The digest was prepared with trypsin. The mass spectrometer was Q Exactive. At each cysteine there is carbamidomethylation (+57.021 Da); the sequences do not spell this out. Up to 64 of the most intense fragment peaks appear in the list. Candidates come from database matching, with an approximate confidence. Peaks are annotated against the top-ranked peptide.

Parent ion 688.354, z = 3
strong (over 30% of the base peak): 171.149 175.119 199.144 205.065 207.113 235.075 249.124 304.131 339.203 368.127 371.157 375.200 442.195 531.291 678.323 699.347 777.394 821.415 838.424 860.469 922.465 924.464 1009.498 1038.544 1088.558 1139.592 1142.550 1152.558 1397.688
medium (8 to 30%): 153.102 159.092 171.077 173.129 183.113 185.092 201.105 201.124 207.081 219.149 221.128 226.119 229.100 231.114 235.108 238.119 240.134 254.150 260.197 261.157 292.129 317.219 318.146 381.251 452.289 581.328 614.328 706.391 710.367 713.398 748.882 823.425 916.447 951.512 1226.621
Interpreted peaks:
261.157 y2
375.200 y3
531.291 y5
678.323 y6
777.394 y7
924.464 y8
1152.558 y10
199.144 b2
614.328 y6-CH4SO
713.398 y7-CH4SO
860.469 y8-CH4SO
1088.558 y10-CH4SO
381.251 b4-H2O
452.289 b5-H2O
171.149 a2
304.131 internal-VM[Oxidation]G
371.157 internal-PSAD
442.195 internal-PSADA
Interpretation: VVISAPSADAPMFVM[Oxidation]GVNNK [0.90]
Modified residues: oxidation on M15; Monoisotopic mass: 2062.0227 Da; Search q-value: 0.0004; Precursor neutral mass: 2062.040 Da; Residues whose order the peaks leave open: I3-A10, P11-M12, G16-V17, N19-K20